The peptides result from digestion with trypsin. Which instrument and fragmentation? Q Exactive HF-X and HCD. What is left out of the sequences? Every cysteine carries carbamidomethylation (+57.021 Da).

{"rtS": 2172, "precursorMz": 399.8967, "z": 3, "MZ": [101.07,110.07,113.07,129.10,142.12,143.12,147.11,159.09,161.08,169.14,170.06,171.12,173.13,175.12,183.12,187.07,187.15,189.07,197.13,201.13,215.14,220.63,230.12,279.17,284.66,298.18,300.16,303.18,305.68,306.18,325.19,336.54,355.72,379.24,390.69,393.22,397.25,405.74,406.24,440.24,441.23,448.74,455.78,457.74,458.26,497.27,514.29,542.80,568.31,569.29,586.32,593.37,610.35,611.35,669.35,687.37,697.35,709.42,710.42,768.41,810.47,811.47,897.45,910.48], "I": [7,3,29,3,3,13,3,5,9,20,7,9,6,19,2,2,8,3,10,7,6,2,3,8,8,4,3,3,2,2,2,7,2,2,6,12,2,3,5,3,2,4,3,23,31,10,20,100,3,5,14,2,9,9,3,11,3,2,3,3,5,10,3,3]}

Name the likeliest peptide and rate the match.
LGIEVERPER
Conf.: 0.99

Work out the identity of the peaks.
a2 143.12
b2 171.12
y1 175.12
y4 2+ 279.17
internal GIE 300.16
y6 2+ 393.22
y7-H2O 2+ 448.74
y7 2+ 457.74
y8 2+ 514.29
y9 2+ 542.80
y5-NH3 669.35
y6-NH3 768.41
y7-NH3 897.45
Likely also present: GMPVTVIGHQR [z=3] - b2 189.07, y2 303.18, y3 440.24, y4 497.27, y5 610.35, y6 709.42, y7 810.47